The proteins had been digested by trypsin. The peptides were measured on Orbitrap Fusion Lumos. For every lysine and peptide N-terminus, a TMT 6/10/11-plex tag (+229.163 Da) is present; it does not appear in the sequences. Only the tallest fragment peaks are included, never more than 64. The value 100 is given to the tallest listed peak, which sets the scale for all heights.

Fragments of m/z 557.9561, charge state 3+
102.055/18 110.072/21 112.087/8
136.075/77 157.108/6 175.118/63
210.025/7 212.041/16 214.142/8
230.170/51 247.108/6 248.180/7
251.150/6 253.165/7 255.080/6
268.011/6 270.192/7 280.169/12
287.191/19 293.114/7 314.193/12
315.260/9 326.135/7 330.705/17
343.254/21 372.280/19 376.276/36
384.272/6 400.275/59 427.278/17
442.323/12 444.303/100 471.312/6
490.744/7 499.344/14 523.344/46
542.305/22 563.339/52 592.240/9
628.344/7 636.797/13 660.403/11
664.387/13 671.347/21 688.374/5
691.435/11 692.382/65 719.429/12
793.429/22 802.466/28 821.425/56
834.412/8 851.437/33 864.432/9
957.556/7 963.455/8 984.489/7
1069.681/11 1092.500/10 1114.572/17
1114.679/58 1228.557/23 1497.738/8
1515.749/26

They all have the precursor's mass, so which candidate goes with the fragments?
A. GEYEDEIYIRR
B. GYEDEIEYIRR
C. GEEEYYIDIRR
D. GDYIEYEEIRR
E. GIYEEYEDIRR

Answer: E (GIYEEYEDIRR).

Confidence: 99%
Annotation: y1 at 175.118, y3 at 444.303, y4 2+ at 280.169, y5 at 688.374, y6 at 851.437, y7 2+ at 490.744, y9 2+ at 636.797, b1 at 287.191, b2 at 400.275, b3 at 563.339, b4 at 692.382, b5 at 821.425, b6 at 984.489, b8 at 1228.557, b10 at 1497.738, y1-H2O at 157.108, y2-NH3 at 314.193, y3-NH3 at 427.278, y3-NH3 2+ at 214.142, y4-NH3 at 542.305, y5-NH3 at 671.347, y6-NH3 at 834.412, y7-NH3 at 963.455, y8-NH3 at 1092.500, a2 at 372.280, a4 at 664.387, a5 at 793.429, int(IR) at 270.192, int(YE) at 293.114, imm E at 102.055, imm R-NH3 at 112.087, imm Y at 136.075, tag ion at 230.170